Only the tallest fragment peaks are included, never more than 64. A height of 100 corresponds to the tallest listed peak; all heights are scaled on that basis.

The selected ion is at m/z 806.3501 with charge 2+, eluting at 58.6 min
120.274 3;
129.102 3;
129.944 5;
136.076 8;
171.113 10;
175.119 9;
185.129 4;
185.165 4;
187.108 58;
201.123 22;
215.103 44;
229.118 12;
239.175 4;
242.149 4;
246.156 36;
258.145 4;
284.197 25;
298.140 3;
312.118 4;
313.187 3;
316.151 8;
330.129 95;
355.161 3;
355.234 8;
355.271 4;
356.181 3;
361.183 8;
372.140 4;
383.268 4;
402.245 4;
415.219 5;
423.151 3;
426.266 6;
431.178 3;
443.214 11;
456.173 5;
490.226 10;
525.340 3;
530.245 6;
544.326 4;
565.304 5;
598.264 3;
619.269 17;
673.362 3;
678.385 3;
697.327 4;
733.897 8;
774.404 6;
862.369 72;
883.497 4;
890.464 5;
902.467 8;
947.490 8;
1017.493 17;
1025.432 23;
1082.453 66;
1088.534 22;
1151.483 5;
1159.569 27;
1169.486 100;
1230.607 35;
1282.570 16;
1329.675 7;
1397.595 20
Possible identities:
  DVDLSGYGWEEDAR, almost certain
Modified residues: none
Molecular formula: C69H98N18O27
Monoisotopic mass: 1610.6849 Da
Error: +0.5 ppm
Protein: Homoserine dehydrogenase (Pden_3678, A1B8A1)
Position in protein: 61-74
Measured neutral mass: 1610.686 Da
Interpreted peaks:
120.274 3 unknown;
129.102 3 unknown;
129.944 5 unknown;
136.076 8 imm Y;
171.113 10 unknown;
175.119 9 y(1);
185.129 4 unknown;
185.165 4 unknown;
187.108 58 a(2);
201.123 22 internal-LS;
215.103 44 b(2);
229.118 12 internal-DL;
239.175 4 unknown;
242.149 4 unknown;
246.156 36 y(2);
258.145 4 internal-LSG;
284.197 25 unknown;
298.140 3 internal-DLS-H2O;
312.118 4 b(3)-H2O;
313.187 3 unknown;
316.151 8 internal-DLS;
330.129 95 b(3);
355.161 3 unknown;
355.234 8 unknown;
355.271 4 unknown;
356.181 3 unknown;
361.183 8 y(3);
372.140 4 unknown;
383.268 4 unknown;
402.245 4 unknown;
415.219 5 a(4);
423.151 3 unknown;
426.266 6 unknown;
431.178 3 unknown;
443.214 11 b(4);
456.173 5 unknown;
490.226 10 y(4);
525.340 3 unknown;
530.245 6 b(5);
544.326 4 unknown;
565.304 5 unknown;
598.264 3 unknown;
619.269 17 y(5);
673.362 3 unknown;
678.385 3 unknown;
697.327 4 unknown;
733.897 8 unknown;
774.404 6 unknown;
862.369 72 y(7);
883.497 4 unknown;
890.464 5 unknown;
902.467 8 unknown;
947.490 8 unknown;
1017.493 17 unknown;
1025.432 23 y(8);
1082.453 66 y(9);
1088.534 22 unknown;
1151.483 5 y(10)-H2O;
1159.569 27 unknown;
1169.486 100 y(10);
1230.607 35 unknown;
1282.570 16 y(11);
1329.675 7 unknown;
1397.595 20 y(12)
Probable co-eluting peptide: VALVAAADQTEAALNR (2+, m/z 806.94): b(2) 171.11, b(3) 284.20, b(4) 383.27, y(3) 402.25, b(6) 525.34, y(6) 673.36, y(8) 902.47, y(9) 1017.49, y(10) 1088.53, y(11) 1159.57, y(12) 1230.61, y(13) 1329.68

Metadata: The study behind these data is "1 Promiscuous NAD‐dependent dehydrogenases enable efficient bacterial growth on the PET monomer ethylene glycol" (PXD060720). Organism(s): Paracoccus denitrificans SD1. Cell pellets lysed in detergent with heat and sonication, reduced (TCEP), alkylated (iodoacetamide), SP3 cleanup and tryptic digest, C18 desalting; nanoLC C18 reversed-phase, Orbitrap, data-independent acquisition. Conditions of this sample: material: cells. Cleavage enzyme: trypsin. Note that the data were acquired on Orbitrap Exploris 480 with HCD fragmentation.